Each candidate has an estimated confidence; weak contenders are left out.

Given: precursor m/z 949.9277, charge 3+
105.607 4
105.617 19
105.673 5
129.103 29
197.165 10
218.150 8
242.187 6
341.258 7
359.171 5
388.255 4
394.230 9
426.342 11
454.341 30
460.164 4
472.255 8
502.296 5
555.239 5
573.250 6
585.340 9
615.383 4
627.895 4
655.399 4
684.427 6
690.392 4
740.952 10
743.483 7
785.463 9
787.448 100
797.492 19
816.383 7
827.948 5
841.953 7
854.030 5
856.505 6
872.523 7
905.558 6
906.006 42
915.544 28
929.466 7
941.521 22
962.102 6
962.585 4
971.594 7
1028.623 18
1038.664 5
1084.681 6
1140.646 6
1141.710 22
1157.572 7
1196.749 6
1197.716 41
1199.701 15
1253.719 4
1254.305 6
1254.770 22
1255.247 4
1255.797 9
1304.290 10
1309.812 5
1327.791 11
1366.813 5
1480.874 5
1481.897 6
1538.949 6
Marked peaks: 690.392 (y6); 787.448 (y7); 394.230 (y7++); 915.544 (y8); 1028.623 (y9); 1141.710 (y10); 1254.770 (y11); 627.895 (y11++); 1481.897 (y13); 1538.949 (y14); 905.558 (y17++); 962.102 (y18++); 1197.716 (y22++); 242.187 (b2); 341.258 (b3); 454.341 (b4); 1038.664 (b9); 1196.749 (b11); 1309.812 (b12); 1480.874 (b14); 740.952 (b14++); 797.492 (b15++); 854.030 (b16++); 426.342 (a4); 359.171 (internal PFN); 472.255 (internal LPFN); 585.340 (internal PFNLI)
Best candidate: KIVLPFNLISAIGNIILIKPPITGRF (99%)
Modified residues: none | Calculated monoisotopic mass: 2846.7514 Da | Error: +3.5 ppm | Share of listed intensity explained: 55% | Bond coverage: 15 of 25 | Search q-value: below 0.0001 | Source protein: Conserved hypothetical archaeal protein (MMP0736, Q6LZ93) | Taxon: Methanococcus maripaludis

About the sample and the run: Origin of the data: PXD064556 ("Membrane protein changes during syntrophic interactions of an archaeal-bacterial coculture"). The study covers Nitratidesulfovibrio vulgaris str. Hildenborough and Methanococcus maripaludis S2. Sample conditions: treatment: monoculture; material: whole cells; medium: CCMA medium, anaerobic, 37 °C; time: stationary phase. The peptides come from proteins digested with trypsin. Run on Orbitrap Exploris 480, fragmented with HCD.